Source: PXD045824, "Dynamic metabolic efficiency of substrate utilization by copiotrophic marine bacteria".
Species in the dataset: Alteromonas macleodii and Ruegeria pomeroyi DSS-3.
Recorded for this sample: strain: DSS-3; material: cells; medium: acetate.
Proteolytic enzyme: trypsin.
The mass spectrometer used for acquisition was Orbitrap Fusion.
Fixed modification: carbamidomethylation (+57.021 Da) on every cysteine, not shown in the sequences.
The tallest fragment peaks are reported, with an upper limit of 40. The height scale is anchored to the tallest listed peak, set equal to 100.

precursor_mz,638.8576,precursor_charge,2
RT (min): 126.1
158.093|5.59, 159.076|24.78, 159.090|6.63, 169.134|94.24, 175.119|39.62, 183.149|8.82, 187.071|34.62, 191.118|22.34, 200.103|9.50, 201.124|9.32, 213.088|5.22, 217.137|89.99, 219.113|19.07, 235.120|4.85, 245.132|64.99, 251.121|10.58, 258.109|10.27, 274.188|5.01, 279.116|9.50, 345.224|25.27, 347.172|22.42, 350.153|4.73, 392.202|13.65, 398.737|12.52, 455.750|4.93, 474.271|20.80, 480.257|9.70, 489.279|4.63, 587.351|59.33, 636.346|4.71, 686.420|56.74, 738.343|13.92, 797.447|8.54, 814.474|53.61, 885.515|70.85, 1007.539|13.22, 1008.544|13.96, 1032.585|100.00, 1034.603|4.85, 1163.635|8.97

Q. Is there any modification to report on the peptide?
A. Modifications to report: none.

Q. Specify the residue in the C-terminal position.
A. Residue: arginine (R).

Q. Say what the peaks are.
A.
y1 +R: 175.119
y2 +V: 274.188
y3 +A: 345.224
y4 +E: 474.271
y5 +L: 587.351
y6 +V: 686.420
y7 +Q: 814.474
y8 +A: 885.515
y9 +F: 1032.585
y10 +M: 1163.635
b2 +LM: 245.132
b3 +F: 392.202
y1-NH3: 158.093
y7-NH3: 797.447
y7-H2O²⁺: 398.737
a2: 217.137
internal-FA-CO: 191.118
internal-AQ: 200.103
internal-FA: 219.113
internal-MF-CO: 251.121
internal-MF: 279.116
internal-FAQ: 347.172
internal-MFA: 350.153

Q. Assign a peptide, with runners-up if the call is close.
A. LMFAQVLEAVR
Match probability: 0.99
Lower-ranked matches: -

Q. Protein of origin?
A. Fatty oxidation complex, alpha subunit (fabJ-1, Q5LPC8, Ruegeria pomeroyi), residues 638 to 648.

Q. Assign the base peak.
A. At m/z 1032.585: y9, corresponding to the last 9 residues (FAQVLEAVR), charge 1+.

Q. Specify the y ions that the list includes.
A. y1, y2, y3, y4, y5, y6, y7, y8, y9 and y10.

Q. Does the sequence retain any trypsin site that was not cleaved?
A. There are none.